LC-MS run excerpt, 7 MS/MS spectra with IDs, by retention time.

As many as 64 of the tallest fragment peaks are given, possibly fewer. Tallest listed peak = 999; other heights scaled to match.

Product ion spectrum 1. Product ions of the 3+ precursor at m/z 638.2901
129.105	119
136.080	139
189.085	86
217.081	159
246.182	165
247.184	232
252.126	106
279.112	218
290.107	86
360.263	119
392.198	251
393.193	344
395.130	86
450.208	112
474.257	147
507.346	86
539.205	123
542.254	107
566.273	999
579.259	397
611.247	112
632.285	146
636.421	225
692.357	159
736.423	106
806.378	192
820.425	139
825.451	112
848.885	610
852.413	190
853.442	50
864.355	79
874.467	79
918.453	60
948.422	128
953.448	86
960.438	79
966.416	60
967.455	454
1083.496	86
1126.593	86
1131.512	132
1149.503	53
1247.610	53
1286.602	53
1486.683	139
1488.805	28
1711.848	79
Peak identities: 848.885: y14++; 579.259: y5+; 806.378: y7+; 217.081: b2+; 692.357: y6+; 632.285: prec-H2O+++; 189.085: a2+; 960.438: b8+
Peptide call: DTPLKM[Oxidation]EEM[Oxidation]NLEDSTK - high
Mass error: +2.3 ppm; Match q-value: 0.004; Order not fixed by the main ion series: D1-T2, P3-E8, E12-K16

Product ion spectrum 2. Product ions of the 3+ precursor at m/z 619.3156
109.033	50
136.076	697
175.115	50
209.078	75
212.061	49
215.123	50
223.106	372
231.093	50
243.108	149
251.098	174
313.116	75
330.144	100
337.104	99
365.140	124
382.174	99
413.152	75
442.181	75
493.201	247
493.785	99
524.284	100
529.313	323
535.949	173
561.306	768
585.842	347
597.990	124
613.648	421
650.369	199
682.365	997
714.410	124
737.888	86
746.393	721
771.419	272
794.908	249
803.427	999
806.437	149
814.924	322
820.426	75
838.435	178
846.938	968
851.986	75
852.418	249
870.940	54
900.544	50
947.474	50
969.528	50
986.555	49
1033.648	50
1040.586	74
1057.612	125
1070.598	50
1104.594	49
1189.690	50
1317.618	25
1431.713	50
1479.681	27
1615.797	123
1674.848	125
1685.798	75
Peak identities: 803.427: y14++; 682.365: y12++; 846.938: y15++; 561.306: y10++; 746.393: y13++; 136.076: imm(Y); 613.648: prec-NH3+++; 223.106: a2+; 771.419: y14-CH4SO++; 794.908: y14-NH3++; 493.201: b4+; 650.369: y12-CH4SO++; 838.435: y15-NH3++; 251.098: b2+; 535.949: y14+++; 243.108: int. NQ; 1674.848: y15-H2O+; 365.140: b3+; 737.888: y13-NH3++; 175.115: y1+; 1104.594: y10-NH3+
Peptide call: YSNQEIAM[Oxidation]STVTALRR - high
Mass error: -0.4 ppm; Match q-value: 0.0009; Order not fixed by the main ion series: E5-I6, A7-R15

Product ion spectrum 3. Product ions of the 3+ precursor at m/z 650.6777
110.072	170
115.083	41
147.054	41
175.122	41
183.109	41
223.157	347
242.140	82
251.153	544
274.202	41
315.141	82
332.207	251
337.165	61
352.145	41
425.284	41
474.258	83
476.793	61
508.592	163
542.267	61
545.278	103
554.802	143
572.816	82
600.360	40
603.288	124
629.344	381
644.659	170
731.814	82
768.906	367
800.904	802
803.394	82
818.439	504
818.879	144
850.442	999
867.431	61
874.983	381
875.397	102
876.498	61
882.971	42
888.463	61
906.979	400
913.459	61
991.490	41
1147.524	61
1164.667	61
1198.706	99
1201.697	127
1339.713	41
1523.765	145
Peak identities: 850.442: y14++; 800.904: y13++; 251.153: b2+; 818.439: y14-CH4SO++; 906.979: y15++; 629.344: prec-CH4SO+++; 874.983: y15-CH4SO++; 768.906: y13-CH4SO++; 223.157: a2+; 332.207: b3-H2O+; 110.072: imm(H); 545.278: b9-NH3++; 474.258: y4+; 803.394: b13++; 888.463: b15++; 175.122: y1+; 991.490: y8+
Peptide call: HLVPLRDQM[Oxidation]LQEEVAR - high
Mass error: -2.1 ppm; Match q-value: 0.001; Order not fixed by the main ion series: P4-Q8, M9-E12, V14-A15

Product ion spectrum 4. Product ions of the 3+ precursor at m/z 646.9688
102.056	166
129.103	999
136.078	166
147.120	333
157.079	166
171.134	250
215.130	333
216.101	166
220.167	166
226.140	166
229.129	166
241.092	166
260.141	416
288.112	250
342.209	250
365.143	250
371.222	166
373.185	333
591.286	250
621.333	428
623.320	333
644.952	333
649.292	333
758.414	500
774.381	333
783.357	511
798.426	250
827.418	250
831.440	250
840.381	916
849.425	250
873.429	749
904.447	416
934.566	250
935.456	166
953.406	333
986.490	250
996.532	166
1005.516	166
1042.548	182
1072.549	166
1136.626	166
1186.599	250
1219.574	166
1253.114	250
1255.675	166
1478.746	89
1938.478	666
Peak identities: 129.103: y1-H2O+; 840.381: y14++; 873.429: y7+; 783.357: y13++; 621.333: y5+; 260.141: b2+; 904.447: y15++; 953.406: b8+; 986.490: y8+; 1186.599: y10+; 102.056: imm(E); 136.078: imm(Y)
Peptide call: MKNSYEEALDHLETMK - high
Mass error: -0.9 ppm; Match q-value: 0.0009; Order not fixed by the main ion series: S4-E6, E7-A8, D10-H11, L12-K16

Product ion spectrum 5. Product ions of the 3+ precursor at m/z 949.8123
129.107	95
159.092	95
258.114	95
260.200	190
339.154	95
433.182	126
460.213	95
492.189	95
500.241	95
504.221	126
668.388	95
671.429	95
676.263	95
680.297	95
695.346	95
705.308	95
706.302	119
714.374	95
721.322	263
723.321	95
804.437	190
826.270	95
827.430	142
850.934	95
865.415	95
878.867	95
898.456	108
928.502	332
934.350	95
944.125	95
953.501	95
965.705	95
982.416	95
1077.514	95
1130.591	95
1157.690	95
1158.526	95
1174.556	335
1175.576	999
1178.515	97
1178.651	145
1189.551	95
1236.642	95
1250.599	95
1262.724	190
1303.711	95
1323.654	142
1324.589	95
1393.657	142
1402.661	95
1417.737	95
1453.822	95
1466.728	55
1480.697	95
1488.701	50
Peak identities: 260.200: y2+; 827.430: b7+; 898.456: b8+; 500.241: b4+; 944.125: prec-NH3+++; 1189.551: b11+; 1303.711: y11+; 1417.737: y12+
Peptide call: DDLRDVLASM[Oxidation]GQLNVKNEELEAMIK - high
Mass error: -0.1 ppm; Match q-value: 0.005; Order not fixed by the main ion series: D1-R4, D5-L7, S9-G11, Q12-L13, V15-M23, I24-K25

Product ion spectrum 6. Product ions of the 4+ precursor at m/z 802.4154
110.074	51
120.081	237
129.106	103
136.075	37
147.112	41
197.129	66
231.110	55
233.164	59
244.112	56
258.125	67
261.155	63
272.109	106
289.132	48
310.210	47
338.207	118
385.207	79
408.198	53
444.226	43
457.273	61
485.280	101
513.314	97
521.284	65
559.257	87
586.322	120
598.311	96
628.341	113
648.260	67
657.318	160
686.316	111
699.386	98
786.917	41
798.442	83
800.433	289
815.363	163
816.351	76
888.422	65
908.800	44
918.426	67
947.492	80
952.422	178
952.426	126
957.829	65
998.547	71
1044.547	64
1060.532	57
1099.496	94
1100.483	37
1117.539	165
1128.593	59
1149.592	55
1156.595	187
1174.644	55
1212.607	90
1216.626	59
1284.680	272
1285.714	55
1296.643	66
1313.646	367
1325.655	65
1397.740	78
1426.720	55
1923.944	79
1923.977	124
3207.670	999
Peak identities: 1284.680: b11+; 120.081: imm(F); 1156.595: b10+; 952.422: y7+; 815.363: y6+; 586.322: b5+; 338.207: b3+; 686.316: y5+; 485.280: b4+; 513.314: int. DRIK; 1099.496: y8+; 197.129: a2+; 888.422: y7-CH4SO+; 1325.655: y10+; 1426.720: y24-NH3++; 110.074: imm(H); 310.210: a3+; 147.112: y1+; 136.075: imm(Y)
Peptide call: [Gln->pyro-Glu]-QLLFTADDRIKPC[Propionamide]IGGVILFHETM[Oxidation]YQK - high
Mass error: +0.6 ppm; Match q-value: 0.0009; Order not fixed by the main ion series: Q1-L3, A6-I10, P12-V17, T23-Q26

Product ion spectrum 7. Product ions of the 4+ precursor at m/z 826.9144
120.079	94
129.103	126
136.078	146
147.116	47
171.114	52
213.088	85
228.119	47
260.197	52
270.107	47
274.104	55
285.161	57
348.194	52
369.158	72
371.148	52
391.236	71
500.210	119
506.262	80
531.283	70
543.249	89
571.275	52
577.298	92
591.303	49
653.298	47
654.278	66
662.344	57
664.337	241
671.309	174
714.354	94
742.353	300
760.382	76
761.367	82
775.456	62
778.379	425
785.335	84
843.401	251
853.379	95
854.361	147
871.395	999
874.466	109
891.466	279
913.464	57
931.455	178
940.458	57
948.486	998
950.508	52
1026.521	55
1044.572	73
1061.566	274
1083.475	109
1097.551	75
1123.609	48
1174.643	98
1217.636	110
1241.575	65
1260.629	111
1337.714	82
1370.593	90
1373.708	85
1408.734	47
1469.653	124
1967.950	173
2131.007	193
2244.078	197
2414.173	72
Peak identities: 871.395: b7+; 948.486: y9+; 778.379: y7+; 742.353: b6+; 891.466: y8+; 1061.566: y10+; 843.401: a7+; 664.337: y6+; 2244.078: b20+; 2131.007: b19+; 931.455: y9-NH3+; 671.309: b5+; 1967.950: b18+; 854.361: b7-NH3+; 136.078: imm(Y); 129.103: y1-H2O+; 1469.653: b13+; 1217.636: y23++; 874.466: y16-NH3++; 1083.475: b9+; 1174.643: y11+; 853.379: b7-H2O+; 714.354: a6+; 577.298: y5+; 1370.593: b12+; 543.249: b4+; 213.088: int. PD; 1337.714: y12+; 506.262: y4+; 2414.173: b22+; 391.236: y3+; 531.283: y10++; 654.278: b5-NH3+; 274.104: int. DGT; 348.194: int. IAY; 171.114: int. VA; 260.197: y2+; 1408.734: y13+; 270.107: int. PDG; 653.298: b5-H2O+
Peptide call: QREEQAEPDGTEVADKIAYLLGLNSADMLK - very high
Mass error: -0.2 ppm; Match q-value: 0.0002; Order not fixed by the main ion series: Q1-E4, P8-D9, G10-E12, A14-I17, L29-K30

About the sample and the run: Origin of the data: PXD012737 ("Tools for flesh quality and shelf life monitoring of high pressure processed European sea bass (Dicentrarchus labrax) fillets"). Sample: Dicentrarchus labrax. The study tests how high pressure processing (600 MPa, 25 °C, 5 min) affects the quality and shelf life of European sea bass fillets stored at 2 °C, compared with unprocessed control fillets. Label-free SWATH-MS proteomics was run on pooled myofibrillar and sarcoplasmic protein extracts from control and processed fillets after short-term and long-term storage. Myofibrillar (Tris/DTT/SDS) or sarcoplasmic (Tris) muscle extracts, acrylamide alkylation, short-GeLC in-gel trypsin digestion, C18 cleanup; nanoLC ChromXP C18 45 min gradient, TripleTOF 5600, IDA library of pooled mixture then SWATH per pool. Recorded for this sample: run type: pooled QC. Proteins were subjected to digestion with trypsin. Note that the instrument was TripleTOF 5600.